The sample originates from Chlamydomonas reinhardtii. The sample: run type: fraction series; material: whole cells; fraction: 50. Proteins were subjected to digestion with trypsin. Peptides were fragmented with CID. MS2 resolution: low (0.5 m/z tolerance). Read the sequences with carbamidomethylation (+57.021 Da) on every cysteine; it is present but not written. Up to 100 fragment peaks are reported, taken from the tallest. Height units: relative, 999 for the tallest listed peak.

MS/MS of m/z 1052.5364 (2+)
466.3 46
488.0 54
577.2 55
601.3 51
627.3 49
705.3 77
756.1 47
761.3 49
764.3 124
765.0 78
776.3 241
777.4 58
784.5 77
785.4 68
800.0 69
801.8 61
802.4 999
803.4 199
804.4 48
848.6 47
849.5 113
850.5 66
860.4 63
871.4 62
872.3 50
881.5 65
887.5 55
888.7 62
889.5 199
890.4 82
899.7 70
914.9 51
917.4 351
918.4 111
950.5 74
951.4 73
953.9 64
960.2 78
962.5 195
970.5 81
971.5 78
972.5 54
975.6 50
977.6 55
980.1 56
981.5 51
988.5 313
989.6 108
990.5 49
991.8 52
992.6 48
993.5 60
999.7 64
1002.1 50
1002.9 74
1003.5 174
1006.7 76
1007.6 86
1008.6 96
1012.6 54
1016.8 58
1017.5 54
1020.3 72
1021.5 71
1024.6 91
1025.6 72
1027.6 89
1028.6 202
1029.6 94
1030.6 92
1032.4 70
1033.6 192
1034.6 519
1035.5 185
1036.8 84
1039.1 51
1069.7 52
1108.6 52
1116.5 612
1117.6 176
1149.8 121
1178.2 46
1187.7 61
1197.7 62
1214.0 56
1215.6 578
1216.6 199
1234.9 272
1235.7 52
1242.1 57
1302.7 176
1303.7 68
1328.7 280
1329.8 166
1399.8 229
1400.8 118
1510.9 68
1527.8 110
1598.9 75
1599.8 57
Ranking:
  AAEAYAQAIVAQDPNSATGKK (99%)
Mods: none | Intensity explained: 56% | Backbone bonds with an ion: 9 of 20 | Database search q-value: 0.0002 | Observed mass: 2103.058 Da | Stretches of unproven order: A1-A4, A11-Q12, P14-K21
Matched peaks: {"y8": 802.4, "y11": 1116.5, "y12": 1215.6, "y9": 917.4, "b10": 988.5, "y13": 1328.7, "b8": 776.3, "y14": 1399.8, "y10-17": 1028.6, "y8+i": 803.4, "y12+i": 1216.6, "b9": 889.5, "y11+i": 1117.6, "b13": 1302.7, "y13+i": 1329.8, "y15^2": 764.3, "y14+i": 1400.8, "y9+i": 918.4, "y15": 1527.8, "b10+i": 989.6, "y10-17+i": 1029.6, "y10-18": 1027.6, "b9+i": 890.4, "b10-18": 970.5, "y8-18": 784.5, "y16": 1598.9, "y16^2": 800.0, "b13+i": 1303.7, "y15-17": 1510.9, "y17^2": 881.5, "y12-18": 1197.7, "b9-18": 871.4, "b12": 1187.7, "b8+i": 777.4, "y16+i": 1599.8, "b6": 577.2}